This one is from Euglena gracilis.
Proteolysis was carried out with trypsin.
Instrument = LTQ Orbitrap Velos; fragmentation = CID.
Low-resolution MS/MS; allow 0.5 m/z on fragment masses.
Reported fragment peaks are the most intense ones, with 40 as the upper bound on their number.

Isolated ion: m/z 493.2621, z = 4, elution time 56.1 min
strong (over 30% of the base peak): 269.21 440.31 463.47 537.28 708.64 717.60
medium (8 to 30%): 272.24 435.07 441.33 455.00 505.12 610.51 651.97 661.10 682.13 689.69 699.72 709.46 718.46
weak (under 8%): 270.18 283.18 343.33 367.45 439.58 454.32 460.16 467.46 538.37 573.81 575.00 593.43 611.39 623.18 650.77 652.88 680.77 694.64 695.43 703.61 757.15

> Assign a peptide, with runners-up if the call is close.
1) DNHLLGTFDLHGIPPAPR (firm)

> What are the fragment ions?
272.24 y2 +PR, 343.33 y3 +A, 440.31 y4 +P, 537.28 y5 +P, 269.21 y5^2+, 610.51 y11^2+, 689.69 y13^2+ +GT, 593.43 b5, 717.60 b13^2+, 708.64 b13-H2O^2+, 651.97 b12-H2O^2+ or y12-H2O^2+, 661.10 y12^2+ or b12^2+, 441.33 y4 M+1, 538.37 y5 M+1

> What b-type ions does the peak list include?
b5 and b13.

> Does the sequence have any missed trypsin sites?
No.